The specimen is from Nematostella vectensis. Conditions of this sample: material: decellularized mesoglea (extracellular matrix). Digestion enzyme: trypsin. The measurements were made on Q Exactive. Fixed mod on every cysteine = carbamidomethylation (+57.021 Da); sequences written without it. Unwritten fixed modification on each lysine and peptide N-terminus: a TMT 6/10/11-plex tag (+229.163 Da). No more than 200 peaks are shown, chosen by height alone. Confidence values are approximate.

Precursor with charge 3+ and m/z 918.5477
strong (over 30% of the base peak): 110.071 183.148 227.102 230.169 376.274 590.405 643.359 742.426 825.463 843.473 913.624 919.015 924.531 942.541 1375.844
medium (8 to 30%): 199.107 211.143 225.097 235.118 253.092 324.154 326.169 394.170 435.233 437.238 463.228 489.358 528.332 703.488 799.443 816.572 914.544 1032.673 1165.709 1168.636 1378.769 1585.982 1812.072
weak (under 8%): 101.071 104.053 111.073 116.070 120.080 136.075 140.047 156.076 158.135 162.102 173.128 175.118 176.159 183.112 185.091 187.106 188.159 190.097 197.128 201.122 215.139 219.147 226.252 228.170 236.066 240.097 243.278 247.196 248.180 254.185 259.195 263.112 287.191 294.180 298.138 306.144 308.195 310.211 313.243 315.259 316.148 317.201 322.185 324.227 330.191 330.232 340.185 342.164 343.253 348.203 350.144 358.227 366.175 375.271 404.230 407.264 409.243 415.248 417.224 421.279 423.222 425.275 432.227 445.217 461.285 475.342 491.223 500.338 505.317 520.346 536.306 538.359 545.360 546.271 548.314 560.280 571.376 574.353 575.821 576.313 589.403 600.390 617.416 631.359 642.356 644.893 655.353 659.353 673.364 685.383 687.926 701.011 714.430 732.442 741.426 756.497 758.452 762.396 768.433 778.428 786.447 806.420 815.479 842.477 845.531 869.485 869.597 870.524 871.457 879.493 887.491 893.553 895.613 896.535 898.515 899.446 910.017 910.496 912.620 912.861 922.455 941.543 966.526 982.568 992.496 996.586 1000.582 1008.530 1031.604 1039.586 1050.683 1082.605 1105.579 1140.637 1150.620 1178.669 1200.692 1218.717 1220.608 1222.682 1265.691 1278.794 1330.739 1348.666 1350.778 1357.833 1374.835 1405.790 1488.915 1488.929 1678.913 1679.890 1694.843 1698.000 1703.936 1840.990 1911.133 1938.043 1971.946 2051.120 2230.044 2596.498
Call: GAGLDVTVPEPIPLDHPLLTLK
Chance of being right: 99%
Other possibilities: none close
PTMs: only the fixed ones
Theoretical neutral mass: 2752.6144 Da
Share of listed intensity explained: 80%
Bonds covered: 21 of 21
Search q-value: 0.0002
Species: Nematostella vectensis
Fragment assignments: 110.071 immonium H | 111.073 immonium H M+1 | 173.128 internal VT-CO | 183.112 internal VT-H2O | 183.148 internal PI-CO | 197.128 internal VP | 199.107 internal PE-CO | 201.122 internal VT | 211.143 internal PI | 215.139 internal LT | 225.097 internal DH-CO | 227.102 internal PE | 230.169 cleaved tag | 235.118 internal HP | 253.092 internal DH | 259.195 a_1 | 287.191 b_1 | 298.138 internal DVT-H2O | 306.144 internal PEP-H2O | 308.195 internal PIP | 316.148 internal DVT | 324.154 internal PEP | 324.227 internal IPL | 326.169 internal VPE | 330.232 a_2 | 340.185 internal EPI | 348.203 internal HPL | 350.144 internal DHP | 358.227 b_2 | 366.175 internal LDH | 376.274 y_1 | 415.248 b_3 | 421.279 internal PIPL | 423.222 internal VPEP | 425.275 internal PLLT | 437.238 internal PEPI | 461.285 internal HPLL | 463.228 internal PLDH | 489.358 y_2 | 500.338 a_4 | 528.332 b_4 | 536.306 internal PIPLD | 538.359 internal PLLTL | 560.280 internal PLDHP | 574.353 y_8-H2O^2 | 590.405 y_3 | 643.359 b_5 | 673.364 internal PIPLDH | 703.488 y_4 | 714.430 a_6 | 742.426 b_6 | 815.479 a_7 | 816.572 y_5 | 825.463 b_7-H2O | 843.473 b_7 | 895.613 y_6-H2O | 912.861 parent-NH3^3 | 913.624 y_6 | 914.544 a_8 | 924.531 b_8-H2O | 942.541 b_8 | 1032.673 y_7-H2O | 1039.586 b_9 | 1050.683 y_7 | 1082.605 b_19^2 | 1140.637 a_10 | 1150.620 b_10-H2O | 1165.709 y_8 | 1168.636 b_10 | 1265.691 b_11 | 1278.794 y_9 | 1350.778 a_12 | 1357.833 y_10-H2O | 1375.844 y_10 | 1378.769 b_12 | 1488.929 y_11 | 1585.982 y_12 | 1698.000 y_13-NH3 | 1703.936 b_15 | 1812.072 y_14 | 1840.990 b_16 | 1911.133 y_15 | 1938.043 b_17 | 2051.120 b_18